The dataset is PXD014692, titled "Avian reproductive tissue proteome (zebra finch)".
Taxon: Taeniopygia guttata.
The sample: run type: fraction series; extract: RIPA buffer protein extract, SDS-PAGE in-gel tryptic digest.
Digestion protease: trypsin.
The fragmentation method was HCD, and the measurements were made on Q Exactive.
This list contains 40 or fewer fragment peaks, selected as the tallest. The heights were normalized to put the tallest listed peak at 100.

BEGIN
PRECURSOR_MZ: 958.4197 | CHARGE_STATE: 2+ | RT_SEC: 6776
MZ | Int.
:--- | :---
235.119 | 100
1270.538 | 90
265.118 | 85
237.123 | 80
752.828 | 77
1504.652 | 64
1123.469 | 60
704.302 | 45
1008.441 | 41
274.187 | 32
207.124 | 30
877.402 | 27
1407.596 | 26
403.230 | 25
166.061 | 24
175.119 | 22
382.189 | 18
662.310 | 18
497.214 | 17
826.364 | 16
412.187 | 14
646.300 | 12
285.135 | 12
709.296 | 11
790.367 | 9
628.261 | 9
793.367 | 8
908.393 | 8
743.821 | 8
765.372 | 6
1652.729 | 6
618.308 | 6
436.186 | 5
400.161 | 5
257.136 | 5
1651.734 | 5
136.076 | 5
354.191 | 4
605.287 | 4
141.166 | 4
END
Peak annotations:
| m/z | ion |
|---|---|
| 136.076 | Imm-Y |
| 175.119 | y_1 |
| 207.124 | internal-PH-CO |
| 235.119 | internal-PH |
| 237.123 | a_2 |
| 265.118 | b_2 |
| 274.187 | y_2 |
| 285.135 | internal-HF |
| 382.189 | internal-FPH |
| 400.161 | internal-HFD |
| 403.230 | y_3 |
| 412.187 | b_3 |
| 497.214 | internal-PHFD |
| 605.287 | y_5 |
| 618.308 | a_5 |
| 646.300 | b_5 |
| 662.310 | y_6 |
| 704.302 | y_12++ |
| 743.821 | y_13-H2O++ |
| 752.828 | y_13++ |
| 765.372 | a_6 |
| 790.367 | y_7 |
| 793.367 | b_6 |
| 826.364 | y_14++ |
| 877.402 | y_8 |
| 908.393 | b_7 |
| 1008.441 | y_9 |
| 1123.469 | y_10 |
| 1270.538 | y_11 |
| 1407.596 | y_12 |
| 1504.652 | y_13 |
Best hit: TYFPHFDMSQGSDQ(+0.98)VR, 0.99
Modified residues: deamidation on Q14
Calculated mass: 1914.8207 Da
Bond coverage: 13 of 15
Protein: Hemoglobin alpha, subunit D (HBAD, A0A674HCY7)
Taxon: Taeniopygia guttata
Order taken from the database: T1-Y2, S12-D13